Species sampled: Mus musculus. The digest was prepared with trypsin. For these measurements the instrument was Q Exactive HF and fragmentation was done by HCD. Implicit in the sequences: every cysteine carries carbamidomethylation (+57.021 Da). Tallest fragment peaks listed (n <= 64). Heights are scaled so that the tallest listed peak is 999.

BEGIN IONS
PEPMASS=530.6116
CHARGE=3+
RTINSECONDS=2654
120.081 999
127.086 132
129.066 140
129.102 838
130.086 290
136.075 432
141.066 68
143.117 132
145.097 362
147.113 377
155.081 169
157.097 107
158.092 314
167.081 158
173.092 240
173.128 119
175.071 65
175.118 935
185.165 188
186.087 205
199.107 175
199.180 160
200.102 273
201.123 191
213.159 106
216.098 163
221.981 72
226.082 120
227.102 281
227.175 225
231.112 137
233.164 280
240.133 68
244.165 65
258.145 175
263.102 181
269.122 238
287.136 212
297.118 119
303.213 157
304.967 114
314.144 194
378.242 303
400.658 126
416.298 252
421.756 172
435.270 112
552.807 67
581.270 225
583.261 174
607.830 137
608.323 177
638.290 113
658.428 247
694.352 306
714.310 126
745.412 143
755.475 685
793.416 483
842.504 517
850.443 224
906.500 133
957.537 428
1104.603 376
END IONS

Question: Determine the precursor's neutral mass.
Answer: The value is 1588.813 Da, the product of (m/z − 1.00728) and 3.

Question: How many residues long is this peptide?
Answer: 14 residues long.

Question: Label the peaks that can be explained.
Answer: y1 +R = 175.118, y2 +K = 303.213, y3 +L = 416.298, y5 +EI = 658.428, y6 +P = 755.475, y6++ = 378.242, y7 +S = 842.504, y7++ = 421.756, y8 +D = 957.537, y9 +F = 1104.603, y9++ = 552.807, b2 +AT = 173.092, b3 +N = 287.136, y1-NH3 = 158.092, y10-H2O++ = 607.830, y10-NH3++ = 608.323, b2-H2O = 155.081, b3-H2O = 269.122, a2 = 145.097, internal-NA = 186.087, internal-PE-CO = 199.107, internal-IL-CO = 199.180, internal-AQ = 200.102, internal-TN = 216.098, internal-PE = 227.102, internal-IL = 227.175, internal-FD = 263.102, internal-NAQ = 314.144, imm F = 120.081

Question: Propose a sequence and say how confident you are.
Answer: ATNAQFDSPEILKR (prob. 99%)

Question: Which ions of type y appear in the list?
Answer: y1, y2, y3, y5, y6, y7, y8 and y9.

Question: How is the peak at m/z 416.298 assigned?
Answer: It is y3 at m/z 416.298: the last 3 residues (LKR), charge 1+.

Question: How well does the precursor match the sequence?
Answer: Calculated m/z 530.6142 implies an error of -5.0 ppm.

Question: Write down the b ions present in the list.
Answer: b2 and b3.